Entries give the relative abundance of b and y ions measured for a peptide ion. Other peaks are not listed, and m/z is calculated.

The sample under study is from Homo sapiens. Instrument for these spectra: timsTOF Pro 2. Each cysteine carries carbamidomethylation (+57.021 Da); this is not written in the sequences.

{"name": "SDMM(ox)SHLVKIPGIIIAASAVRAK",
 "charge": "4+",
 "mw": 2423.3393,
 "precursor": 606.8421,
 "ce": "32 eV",
 "m_z": [387.235, 443.777, 459.196, 481.142, 523.244, 544.357, 579.786, 585.372, 631.389, 633.898, 656.823, 690.440, 702.426, 705.233, 713.365, 754.488, 769.907, 773.463, 818.317, 886.547, 917.386, 999.631, 1045.480, 1158.565],
 "int": [60, 86, 56, 41, 82, 35, 81, 92, 74, 91, 80, 100, 33, 63, 62, 51, 58, 95, 60, 66, 81, 46, 51, 79],
 "annotation": ["y8^2+", "y9^2+", "b8^2+", "b4", "b9^2+", "y5", "b10^2+", "y12^2+", "y6", "y13^2+", "b12^2+", "y14^2+", "y7", "b6", "b13^2+", "y15^2+", "b14^2+", "y8", "b7", "y9", "b8", "y10", "b9", "b10"]}

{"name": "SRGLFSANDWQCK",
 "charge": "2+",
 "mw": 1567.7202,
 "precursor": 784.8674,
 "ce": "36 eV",
 "m_z": [244.140, 307.143, 435.202, 561.314, 621.281, 648.346, 719.383, 833.426, 850.351, 921.388, 948.453, 1008.420, 1134.533, 1155.489, 1262.591, 1325.594, 1422.622],
 "int": [50, 34, 91, 82, 77, 29, 42, 50, 60, 38, 100, 11, 36, 58, 36, 35, 34],
 "annotation": ["b2", "y2", "y3", "b5", "y4", "b6", "b7", "b8", "y6", "y7", "b9", "y8", "b10", "y9", "b11", "y11", "b12"]}

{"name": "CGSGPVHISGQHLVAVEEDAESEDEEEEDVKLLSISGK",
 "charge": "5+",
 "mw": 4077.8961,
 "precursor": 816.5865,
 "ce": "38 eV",
 "m_z": [305.091, 404.692, 448.208, 476.719, 491.282, 558.234, 594.845, 604.366, 609.278, 665.820, 695.293, 715.354, 717.451, 723.888, 750.872, 788.409, 800.407, 808.377, 845.545, 845.923, 864.928, 895.409, 910.444, 929.449, 944.614, 953.960, 986.963, 1018.481, 1022.481, 1054.000, 1080.489, 1087.003, 1111.513, 1188.683, 1217.548, 1240.556, 1252.553, 1290.090, 1317.726, 1375.143],
 "int": [53, 56, 58, 11, 18, 44, 74, 4, 51, 64, 23, 100, 37, 38, 55, 63, 48, 8, 19, 29, 35, 23, 47, 69, 27, 72, 44, 78, 24, 39, 23, 55, 36, 25, 41, 41, 48, 43, 48, 15],
 "annotation": ["b3", "b8^2+", "b9^2+", "b10^2+", "y5", "b6", "y11^2+", "y6", "b12^2+", "b13^2+", "b7", "b14^2+", "y7", "y13^2+", "b15^2+", "y14^2+", "b16^2+", "b8", "y8", "y15^2+", "b17^2+", "b9", "y16^2+", "b18^2+", "y9", "y17^2+", "b19^2+", "y18^2+", "b20^2+", "y19^2+", "b11", "b21^2+", "y20^2+", "y11", "b12", "y22^2+", "b24^2+", "y23^2+", "y12", "y25^2+"]}

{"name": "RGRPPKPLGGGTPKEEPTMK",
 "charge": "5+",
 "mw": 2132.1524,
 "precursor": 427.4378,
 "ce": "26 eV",
 "m_z": [346.719, 370.231, 476.254, 480.247, 480.299, 508.809, 537.320, 587.844, 605.296, 616.303, 672.845, 700.418, 734.339, 829.460, 862.434, 959.487, 960.522],
 "int": [98, 58, 53, 100, 6, 44, 88, 72, 53, 5, 59, 47, 52, 30, 32, 61, 30],
 "annotation": ["b6^2+", "b3", "y4", "y8^2+", "b9^2+", "b10^2+", "b11^2+", "b12^2+", "y5", "y12^2+", "y13^2+", "b14^2+", "y6", "b16^2+", "y7", "y8", "y18^2+"]}

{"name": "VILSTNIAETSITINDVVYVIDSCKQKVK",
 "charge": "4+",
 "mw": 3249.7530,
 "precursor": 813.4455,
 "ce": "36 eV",
 "m_z": [326.244, 413.276, 439.250, 502.335, 514.324, 628.366, 684.371, 733.905, 741.451, 783.440, 812.488, 840.953, 897.975, 941.530, 954.517, 992.519, 1005.040, 1042.578, 1061.583, 1105.099, 1105.603, 1129.610, 1155.622, 1220.144, 1255.662, 1367.735],
 "int": [34, 54, 60, 64, 31, 46, 25, 36, 42, 45, 100, 56, 25, 32, 32, 31, 60, 37, 52, 59, 86, 23, 51, 61, 89, 42],
 "annotation": ["b3", "b4", "y7^2+", "y4", "b5", "b6", "y11^2+", "y12^2+", "b7", "y13^2+", "b8", "y14^2+", "y15^2+", "b9", "y16^2+", "y8", "y17^2+", "b10", "y18^2+", "y19^2+", "y9", "b11", "y20^2+", "y21^2+", "y22^2+", "y11"]}

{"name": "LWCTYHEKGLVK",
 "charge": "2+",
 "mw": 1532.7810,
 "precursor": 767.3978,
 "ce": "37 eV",
 "m_z": [300.171, 359.265, 416.287, 460.201, 544.382, 561.249, 673.424, 724.312, 810.483, 861.371, 973.547, 990.414, 1074.594, 1118.509, 1175.530, 1234.625, 1288.614, 1387.683],
 "int": [38, 40, 93, 80, 78, 53, 62, 22, 100, 47, 56, 26, 5, 6, 38, 35, 39, 25],
 "annotation": ["b2", "y3", "y4", "b3", "y5", "b4", "y6", "b5", "y7", "b6", "y8", "b7", "y9", "b8", "b9", "y10", "b10", "b11"]}

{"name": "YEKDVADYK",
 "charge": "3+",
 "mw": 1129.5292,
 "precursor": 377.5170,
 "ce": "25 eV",
 "m_z": [213.105, 310.176, 419.719, 425.203, 496.240, 536.235, 595.309, 635.304, 710.336, 838.430],
 "int": [66, 100, 60, 60, 41, 70, 34, 46, 46, 18],
 "annotation": ["y3^2+", "y2", "y7^2+", "y3", "y4", "b4", "y5", "b5", "y6", "y7"]}

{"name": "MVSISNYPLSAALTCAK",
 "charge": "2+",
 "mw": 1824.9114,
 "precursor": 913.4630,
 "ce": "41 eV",
 "m_z": [318.148, 378.181, 431.232, 479.228, 518.264, 592.312, 632.307, 663.349, 734.387, 795.371, 821.419, 892.423, 934.503, 1005.507, 1031.555, 1194.619, 1234.614, 1308.662, 1347.698, 1395.694, 1448.745, 1508.778, 1595.810],
 "int": [26, 18, 18, 17, 36, 18, 20, 17, 28, 79, 28, 37, 13, 13, 100, 33, 10, 13, 8, 3, 20, 23, 5],
 "annotation": ["b3", "y3", "b4", "y4", "b5", "y5", "b6", "y6", "y7", "b7", "y8", "b8", "y9", "b9", "y10", "y11", "b12", "y12", "b13", "y13", "b14", "y14", "y15"]}